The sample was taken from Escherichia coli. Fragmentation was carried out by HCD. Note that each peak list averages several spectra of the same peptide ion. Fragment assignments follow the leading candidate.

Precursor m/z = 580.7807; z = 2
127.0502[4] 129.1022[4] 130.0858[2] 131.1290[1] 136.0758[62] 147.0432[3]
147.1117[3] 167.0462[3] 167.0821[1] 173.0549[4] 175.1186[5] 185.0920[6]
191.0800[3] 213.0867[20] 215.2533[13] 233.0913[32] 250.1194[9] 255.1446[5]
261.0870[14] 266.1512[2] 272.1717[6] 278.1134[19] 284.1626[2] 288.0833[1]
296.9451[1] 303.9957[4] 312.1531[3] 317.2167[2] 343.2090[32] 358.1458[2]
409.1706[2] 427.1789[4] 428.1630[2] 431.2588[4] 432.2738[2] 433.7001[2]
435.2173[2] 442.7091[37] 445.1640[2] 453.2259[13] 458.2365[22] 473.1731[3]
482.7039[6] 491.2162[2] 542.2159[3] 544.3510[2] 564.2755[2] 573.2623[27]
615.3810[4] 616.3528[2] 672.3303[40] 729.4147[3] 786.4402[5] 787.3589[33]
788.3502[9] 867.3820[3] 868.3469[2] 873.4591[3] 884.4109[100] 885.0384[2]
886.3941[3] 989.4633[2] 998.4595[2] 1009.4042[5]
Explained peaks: 147.1117 (y1), 317.2167 (y3), 431.2588 (y4), 544.3510 (y5), 615.3810 (y6), 729.4147 (y7), 786.4402 (y8), 873.4591 (y9), 173.0549 (b2), 288.0833 (b3), 129.1022 (y1-H2O), 130.0858 (y1-NH3)
Possible identities:
1) GDDSGNAINGIK (0.90)
Modified residues: none; Formula: C46H77N15O20; Calculated monoisotopic mass: 1159.5469 Da; Explained intensity: 6%; From protein: Nucleoside-specific channel-forming protein Tsx (tsx, P0A927); Protein positions: 218-229